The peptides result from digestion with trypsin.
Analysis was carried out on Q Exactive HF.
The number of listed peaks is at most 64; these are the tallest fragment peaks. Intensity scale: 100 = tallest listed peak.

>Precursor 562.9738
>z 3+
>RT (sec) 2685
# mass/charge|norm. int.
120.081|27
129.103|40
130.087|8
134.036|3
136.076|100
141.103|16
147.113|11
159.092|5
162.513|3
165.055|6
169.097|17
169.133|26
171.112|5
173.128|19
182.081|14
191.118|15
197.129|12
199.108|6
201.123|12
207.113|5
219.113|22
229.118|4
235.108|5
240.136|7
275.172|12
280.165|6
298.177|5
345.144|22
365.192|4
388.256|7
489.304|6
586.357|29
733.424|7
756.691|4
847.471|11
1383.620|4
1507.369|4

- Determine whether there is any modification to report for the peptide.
  Nope.

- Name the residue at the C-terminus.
  Lysine, symbol K.

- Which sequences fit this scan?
  1) APVTVDEKNFPTLGAK (0.99)

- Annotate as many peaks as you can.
    147.113 y1
  275.172 y3
  388.256 y4
  489.304 y5
  586.357 y6
  733.424 y7
  847.471 y8
  169.097 b2
  129.103 y1-H2O
  130.087 y1-NH3
  201.123 y2-NH3
  141.103 a2
  280.165 internal PVT-H2O
  298.177 internal PVT
  120.081 imm(F)

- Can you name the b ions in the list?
  b2.

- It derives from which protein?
  Uncharacterized protein C16A3.08c (Aud_003385, A0A8E0QPE2, Aspergillus udagawae), residues 288 to 303; the same sequence is also encoded elsewhere (other genes: 3).